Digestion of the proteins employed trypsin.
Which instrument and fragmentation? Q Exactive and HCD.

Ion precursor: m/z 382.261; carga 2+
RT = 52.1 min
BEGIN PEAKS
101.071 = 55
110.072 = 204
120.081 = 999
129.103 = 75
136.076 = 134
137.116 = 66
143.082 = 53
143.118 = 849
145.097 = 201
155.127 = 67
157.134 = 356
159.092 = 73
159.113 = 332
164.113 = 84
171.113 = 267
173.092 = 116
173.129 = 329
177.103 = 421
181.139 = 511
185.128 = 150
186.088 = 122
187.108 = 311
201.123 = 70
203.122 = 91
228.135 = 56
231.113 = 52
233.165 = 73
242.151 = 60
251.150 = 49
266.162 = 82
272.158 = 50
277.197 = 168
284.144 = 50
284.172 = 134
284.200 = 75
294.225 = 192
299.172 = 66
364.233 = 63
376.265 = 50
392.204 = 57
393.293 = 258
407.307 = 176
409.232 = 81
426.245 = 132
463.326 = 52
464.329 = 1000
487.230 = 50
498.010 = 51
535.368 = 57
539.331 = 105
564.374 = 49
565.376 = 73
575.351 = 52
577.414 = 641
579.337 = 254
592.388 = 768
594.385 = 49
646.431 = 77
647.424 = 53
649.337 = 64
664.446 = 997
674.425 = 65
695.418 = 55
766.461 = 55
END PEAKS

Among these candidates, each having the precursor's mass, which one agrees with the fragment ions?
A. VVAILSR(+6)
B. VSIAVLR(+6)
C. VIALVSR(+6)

B, peptide VSIAVLR(+6).

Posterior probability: 0.99
Fragment assignments: 464.329 = y4, 664.446 = y6, 577.414 = y5, 181.139 = y1, 159.113 = a2, 187.108 = b2, 393.293 = y3, 294.225 = y2, 277.197 = y2-NH3, 164.113 = y1-NH3, 646.431 = y6-H2O, 284.200 = internal IAV, 565.376 = b6-H2O, 647.424 = y6-NH3, 272.158 = internal SIA, 376.265 = y3-NH3